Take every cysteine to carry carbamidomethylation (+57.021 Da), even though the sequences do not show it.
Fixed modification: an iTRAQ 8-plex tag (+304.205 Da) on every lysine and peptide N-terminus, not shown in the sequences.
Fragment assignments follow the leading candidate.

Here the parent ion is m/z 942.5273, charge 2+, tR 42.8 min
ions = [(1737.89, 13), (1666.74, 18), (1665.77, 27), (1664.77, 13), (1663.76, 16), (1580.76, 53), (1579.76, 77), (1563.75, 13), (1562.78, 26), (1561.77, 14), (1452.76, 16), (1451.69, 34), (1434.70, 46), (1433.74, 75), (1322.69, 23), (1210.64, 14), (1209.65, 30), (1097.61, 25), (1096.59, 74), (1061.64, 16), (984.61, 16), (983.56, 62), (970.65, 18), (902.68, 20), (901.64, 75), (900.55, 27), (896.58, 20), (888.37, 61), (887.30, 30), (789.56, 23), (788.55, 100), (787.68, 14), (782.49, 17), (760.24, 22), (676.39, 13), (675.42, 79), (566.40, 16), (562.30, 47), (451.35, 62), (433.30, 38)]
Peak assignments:
y1 +K 451.35
y2 +D 566.40
y4 +SE 782.49
y5 +N 896.58
y6 +S 983.56
y7 +L 1096.59
y8 +I 1209.65
y9 +L 1322.69
y10 +E 1451.69
b1 +Q 433.30
b2 +E 562.30
b3 +L 675.42
b4 +I 788.55
b5 +L 901.64
b10 1433.74
b6-H2O 970.65
b3 iso1 676.39
b4 iso1 789.56
b5 iso1 902.68
y6 iso1 984.61
y7 iso1 1097.61
y8 iso1 1210.64
b10 iso1 1434.70
y10 iso1 1452.76
Match: QELILSNSEDK
Confidence in the match: 99%
Runners-up: nothing close
PTMs: only the fixed ones; Molecular formula: C67[13C]14H138N20[15N]2O28; Matched intensity: 68%; Cleavages seen: 9 of 10; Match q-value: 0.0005; Stretches of unproven order: S8-E9

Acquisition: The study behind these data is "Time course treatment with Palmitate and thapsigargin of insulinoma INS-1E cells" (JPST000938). Sampled organism(s): Rattus rattus. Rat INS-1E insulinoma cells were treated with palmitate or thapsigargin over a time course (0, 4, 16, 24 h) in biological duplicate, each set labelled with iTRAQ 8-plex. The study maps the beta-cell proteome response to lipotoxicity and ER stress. Proteins were subjected to digestion with trypsin. MS2 spectra: CID, acquired on LTQ Orbitrap Velos. Fragments were measured at unit resolution, so match them within 0.5 m/z.